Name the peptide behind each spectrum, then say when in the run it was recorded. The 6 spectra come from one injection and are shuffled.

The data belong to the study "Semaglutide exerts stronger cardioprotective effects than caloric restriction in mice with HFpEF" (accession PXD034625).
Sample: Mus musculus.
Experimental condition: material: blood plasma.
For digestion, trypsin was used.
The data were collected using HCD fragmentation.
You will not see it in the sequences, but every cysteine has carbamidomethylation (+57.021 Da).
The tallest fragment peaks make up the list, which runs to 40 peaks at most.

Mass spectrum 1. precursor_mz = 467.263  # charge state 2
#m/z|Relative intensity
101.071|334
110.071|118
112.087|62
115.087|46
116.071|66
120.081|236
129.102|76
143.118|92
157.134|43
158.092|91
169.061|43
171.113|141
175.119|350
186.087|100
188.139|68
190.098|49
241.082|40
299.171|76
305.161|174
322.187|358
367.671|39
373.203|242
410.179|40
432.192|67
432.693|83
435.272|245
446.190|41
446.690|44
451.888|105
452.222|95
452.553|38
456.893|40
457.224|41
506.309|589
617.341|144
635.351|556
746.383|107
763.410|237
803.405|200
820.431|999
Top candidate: LGQEAIFR
Estimated confidence: 0.99
Runners-up: none
Marked peaks: {"y7": 820.43, "y4": 506.31, "y5": 635.35, "y2": 322.19, "y1": 175.12, "imm. Q": 101.07, "y3": 435.27, "y6-H2O^2": 373.20, "y6": 763.41, "imm. F": 120.08, "y7-NH3": 803.41, "y2-NH3": 305.16, "y5-H2O": 617.34, "b2": 171.11, "y6-NH3": 746.38, "internal GQ": 186.09, "a2": 143.12, "y1-NH3": 158.09, "b3": 299.17, "imm. R-NH3": 112.09}
RT: 28.1 min

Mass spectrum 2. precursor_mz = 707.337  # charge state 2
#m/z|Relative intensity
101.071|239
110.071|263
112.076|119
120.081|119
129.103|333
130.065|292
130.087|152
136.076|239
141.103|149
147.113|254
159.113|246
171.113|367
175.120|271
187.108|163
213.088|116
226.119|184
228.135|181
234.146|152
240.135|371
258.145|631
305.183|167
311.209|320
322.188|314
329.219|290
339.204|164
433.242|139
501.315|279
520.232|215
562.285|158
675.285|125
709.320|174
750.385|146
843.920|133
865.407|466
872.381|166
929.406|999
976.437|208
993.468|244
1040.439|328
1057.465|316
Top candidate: LGSVQGYM(ox)EQASK
Estimated confidence: 0.99
Runners-up: none
Marked peaks: {"y8": 929.41, "b3": 258.15, "y8-CH4SO": 865.41, "b3-H2O": 240.14, "b2": 171.11, "y1-H2O": 129.10, "y9-NH3": 1040.44, "y9": 1057.47, "y1": 147.11, "internal SV-CO": 159.11, "y9-CH4SO": 993.47, "imm. Q": 101.07, "imm. Y": 136.08, "y9-H2O^2": 520.23, "internal VQ": 228.14, "y6": 709.32, "y3": 305.18, "y7": 872.38, "b4-H2O": 339.20, "internal SV": 187.11, "y5": 562.29, "y2": 234.15, "y1-NH3": 130.09, "y4": 433.24}
RT: 15.8 min

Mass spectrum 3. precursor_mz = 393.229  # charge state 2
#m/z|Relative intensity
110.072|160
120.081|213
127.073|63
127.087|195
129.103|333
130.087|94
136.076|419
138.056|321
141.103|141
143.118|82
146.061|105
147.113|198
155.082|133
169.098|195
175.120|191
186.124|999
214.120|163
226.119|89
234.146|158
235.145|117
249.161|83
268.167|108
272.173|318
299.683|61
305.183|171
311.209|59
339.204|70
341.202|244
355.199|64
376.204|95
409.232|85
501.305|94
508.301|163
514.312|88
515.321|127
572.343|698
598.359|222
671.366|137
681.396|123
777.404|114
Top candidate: NVGPLASK
Estimated confidence: 0.99
Runners-up: none
Marked peaks: {"a2": 186.12, "y6": 572.34, "y1-H2O": 129.10, "y1": 147.11, "y3": 305.18, "b2": 214.12, "y2": 234.15, "y5": 515.32, "internal GPL": 268.17, "y1-NH3": 130.09, "y5-H2O^2": 249.16, "internal GPLA": 339.20}
RT: 14.2 min

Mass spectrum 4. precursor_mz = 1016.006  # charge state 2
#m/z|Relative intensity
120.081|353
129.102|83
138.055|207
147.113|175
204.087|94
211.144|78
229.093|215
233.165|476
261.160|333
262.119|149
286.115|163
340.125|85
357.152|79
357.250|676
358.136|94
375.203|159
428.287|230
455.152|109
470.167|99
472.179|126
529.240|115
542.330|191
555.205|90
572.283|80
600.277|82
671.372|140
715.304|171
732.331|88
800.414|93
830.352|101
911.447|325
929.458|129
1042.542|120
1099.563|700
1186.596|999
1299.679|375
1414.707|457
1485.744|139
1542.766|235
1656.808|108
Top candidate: IFNNGADLSGIT(fo)EENAPLK
Estimated confidence: 0.90
Runners-up: none
Marked peaks: {"y11": 1186.60, "y10": 1099.56, "y3": 357.25, "a2": 233.17, "y13": 1414.71, "y12": 1299.68, "imm. F": 120.08, "b2": 261.16, "y8-H2O": 911.45, "y15": 1542.77, "y4": 428.29, "internal NN": 229.09, "y5": 542.33, "y1": 147.11, "b7-NH3": 715.30, "internal NNG": 286.12, "b3": 375.20, "internal FN": 262.12, "y6": 671.37, "y14": 1485.74, "y8": 929.46, "y9": 1042.54, "b5-NH3": 529.24, "y16": 1656.81, "internal NGAD": 358.14, "y7": 800.41, "b7": 732.33, "y1-H2O": 129.10, "b6-NH3": 600.28, "internal NNGA": 357.15, "internal PL": 211.14}
RT: 47.1 min

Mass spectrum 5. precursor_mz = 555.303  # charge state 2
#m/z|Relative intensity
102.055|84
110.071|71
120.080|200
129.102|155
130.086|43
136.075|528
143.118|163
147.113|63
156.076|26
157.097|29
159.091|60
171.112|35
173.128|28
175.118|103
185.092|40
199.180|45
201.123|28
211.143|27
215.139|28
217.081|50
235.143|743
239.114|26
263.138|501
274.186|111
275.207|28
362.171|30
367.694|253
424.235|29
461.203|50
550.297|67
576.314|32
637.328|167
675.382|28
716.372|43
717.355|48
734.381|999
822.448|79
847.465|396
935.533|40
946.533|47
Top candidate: YVLPSFEVR
Estimated confidence: 0.99
Runners-up: none
Marked peaks: {"y6": 734.38, "a2": 235.14, "imm. Y": 136.08, "b2": 263.14, "y7": 847.47, "y6^2": 367.69, "imm. F": 120.08, "y5": 637.33, "y2": 274.19, "y1": 175.12, "imm. E": 102.06, "y4": 550.30, "internal PSFE": 461.20, "y6-NH3": 717.36, "y8": 946.53, "y6-H2O": 716.37, "internal PS": 185.09, "y7^2": 424.24, "internal PS-CO": 157.10, "internal LP": 211.14}
RT: 44.0 min

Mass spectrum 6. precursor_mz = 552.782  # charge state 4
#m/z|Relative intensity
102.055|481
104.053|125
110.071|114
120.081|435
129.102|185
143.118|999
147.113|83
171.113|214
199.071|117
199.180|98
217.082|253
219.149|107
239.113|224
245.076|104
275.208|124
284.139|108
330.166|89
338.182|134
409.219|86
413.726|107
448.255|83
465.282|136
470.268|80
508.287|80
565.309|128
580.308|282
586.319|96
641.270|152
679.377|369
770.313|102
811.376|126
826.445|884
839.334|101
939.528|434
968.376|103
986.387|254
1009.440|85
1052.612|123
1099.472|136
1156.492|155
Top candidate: AVTHVGMDESEIIFVDW(kyn)KK
Estimated confidence: 0.90
Runners-up: none
Marked peaks: {"a2": 143.12, "y6": 826.45, "imm. E": 102.06, "imm. F": 120.08, "y7": 939.53, "y5": 679.38, "y4": 580.31, "internal ES": 217.08, "internal TH": 239.11, "b2": 171.11, "y1-H2O": 129.10, "b11": 1156.49, "y3": 465.28, "internal VTH": 338.18, "b6": 565.31, "b8": 811.38, "imm. M": 104.05, "y2": 275.21, "y8": 1052.61, "internal ES-H2O": 199.07, "imm. H": 110.07, "y6^2": 413.73, "internal DE": 245.08, "internal SEI": 330.17, "b4": 409.22, "b10-H2O": 1009.44, "y3-NH3": 448.26, "y1": 147.11, "y7^2": 470.27, "b5": 508.29}
RT: 42.6 min